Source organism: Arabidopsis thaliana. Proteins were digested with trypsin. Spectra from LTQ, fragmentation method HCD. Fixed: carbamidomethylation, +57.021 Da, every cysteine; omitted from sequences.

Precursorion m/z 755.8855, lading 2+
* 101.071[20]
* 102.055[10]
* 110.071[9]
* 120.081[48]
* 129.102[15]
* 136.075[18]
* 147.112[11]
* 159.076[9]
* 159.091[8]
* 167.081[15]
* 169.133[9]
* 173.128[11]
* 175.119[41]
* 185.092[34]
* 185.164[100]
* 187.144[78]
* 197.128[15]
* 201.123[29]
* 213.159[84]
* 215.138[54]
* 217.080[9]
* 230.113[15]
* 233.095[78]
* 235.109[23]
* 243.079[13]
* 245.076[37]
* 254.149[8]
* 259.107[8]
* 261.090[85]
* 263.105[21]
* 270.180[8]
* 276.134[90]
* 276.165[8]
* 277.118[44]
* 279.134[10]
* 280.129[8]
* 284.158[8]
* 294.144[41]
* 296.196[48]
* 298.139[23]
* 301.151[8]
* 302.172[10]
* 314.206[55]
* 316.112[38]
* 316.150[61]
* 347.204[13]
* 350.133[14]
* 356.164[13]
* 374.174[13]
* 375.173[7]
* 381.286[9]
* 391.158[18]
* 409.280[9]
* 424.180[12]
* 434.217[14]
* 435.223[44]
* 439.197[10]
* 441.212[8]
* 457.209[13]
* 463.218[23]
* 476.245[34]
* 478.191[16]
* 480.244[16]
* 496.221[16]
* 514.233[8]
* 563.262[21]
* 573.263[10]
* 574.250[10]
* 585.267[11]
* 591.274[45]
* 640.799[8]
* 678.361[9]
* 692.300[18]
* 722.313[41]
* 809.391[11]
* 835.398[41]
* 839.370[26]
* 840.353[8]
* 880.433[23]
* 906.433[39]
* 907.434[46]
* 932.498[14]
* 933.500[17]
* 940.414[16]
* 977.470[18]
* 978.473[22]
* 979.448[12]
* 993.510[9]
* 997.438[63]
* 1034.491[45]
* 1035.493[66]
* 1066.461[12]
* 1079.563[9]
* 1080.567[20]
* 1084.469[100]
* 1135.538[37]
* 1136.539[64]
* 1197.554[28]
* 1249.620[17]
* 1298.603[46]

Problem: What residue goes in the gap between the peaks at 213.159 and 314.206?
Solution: Observed 101.047, residue mass 101.048, matched to threonine (T).

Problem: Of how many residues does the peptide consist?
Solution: It has 13 residues.

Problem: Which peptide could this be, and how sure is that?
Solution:
1. LVTLSGTFEEQMR, 0.99

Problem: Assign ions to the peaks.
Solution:
y9: 1084.47
a2: 185.16
b2: 213.16
y8: 997.44
b3: 314.21
immonium F: 120.08
b3-H2O: 296.20
y11: 1298.60
y1: 175.12
y10: 1197.55
y6: 839.37
y4: 563.26
immonium Q: 101.07
y5: 692.30
y7: 940.41
y3: 434.22
y9-H2O: 1066.46
int(TLS): 302.17
immonium E: 102.06
b4-H2O: 409.28
int(TLS-H2O): 284.16
y11-H2O++: 640.80
Probable co-eluting peptide: EMLTGAALMDEATR (2+), giving b2 261.09, y2 276.17, y3 347.20, b3 374.17, y4 476.25, y5 591.27, y6 722.31, y7 835.40, y8 906.43, y9 977.47, y10 1034.49, y11 1135.54